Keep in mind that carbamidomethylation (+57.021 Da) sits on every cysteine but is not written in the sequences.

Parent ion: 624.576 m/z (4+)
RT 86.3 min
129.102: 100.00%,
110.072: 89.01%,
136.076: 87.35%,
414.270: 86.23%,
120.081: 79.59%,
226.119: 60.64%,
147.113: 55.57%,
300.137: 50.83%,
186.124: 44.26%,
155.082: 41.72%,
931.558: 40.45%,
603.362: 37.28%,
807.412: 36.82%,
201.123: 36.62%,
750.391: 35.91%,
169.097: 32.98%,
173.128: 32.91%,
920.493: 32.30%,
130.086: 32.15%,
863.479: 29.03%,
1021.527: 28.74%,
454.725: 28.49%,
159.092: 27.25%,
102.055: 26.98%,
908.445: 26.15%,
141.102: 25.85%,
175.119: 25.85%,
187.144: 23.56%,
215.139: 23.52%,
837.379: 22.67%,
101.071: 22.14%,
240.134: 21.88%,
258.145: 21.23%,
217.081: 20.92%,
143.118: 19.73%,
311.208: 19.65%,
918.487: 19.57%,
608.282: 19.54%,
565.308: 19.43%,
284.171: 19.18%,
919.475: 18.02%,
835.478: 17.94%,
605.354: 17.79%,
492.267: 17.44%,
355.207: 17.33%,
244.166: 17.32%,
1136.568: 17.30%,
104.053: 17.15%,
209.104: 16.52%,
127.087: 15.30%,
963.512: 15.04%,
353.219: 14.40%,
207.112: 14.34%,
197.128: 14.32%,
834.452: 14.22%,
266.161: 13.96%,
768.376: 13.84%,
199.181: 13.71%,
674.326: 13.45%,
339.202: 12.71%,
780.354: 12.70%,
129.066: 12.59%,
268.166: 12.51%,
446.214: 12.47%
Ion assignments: {"147.113": "y1 +K", "284.171": "y2 +H", "355.207": "y3 +A", "492.267": "y4 +H", "605.354": "y5 +L", "807.412": "y7 +SD", "920.493": "y8 +L", "1136.568": "y10 +SE", "565.308": "b5", "908.445": "b8 +LDD", "454.725": "b8++", "1021.527": "b9 +L", "129.102": "y1-H2O", "130.086": "y1-NH3", "266.161": "y2-H2O", "141.102": "b3-H2O++", "446.214": "b8-NH3++", "226.119": "PGA internal", "268.166": "LPG internal", "339.202": "LPGA internal", "102.055": "Imm-E", "110.072": "Imm-H"}
Possible identities:
1) KAVEHLDDLPGALSELSDLHAHK (very strong, 99%)
PTMs: none; Formula: C109H175N31O36; Calculated mass: 2494.2816 Da; Bond coverage: 11 of 22; Precursor neutral mass: 2494.275 Da; Peptide ends: one end was not made by the enzyme

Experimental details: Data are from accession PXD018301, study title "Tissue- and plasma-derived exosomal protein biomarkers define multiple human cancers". Organisms in this study: Homo sapiens and Mus musculus. Digestion of the proteins employed trypsin. Fragmentation used: HCD.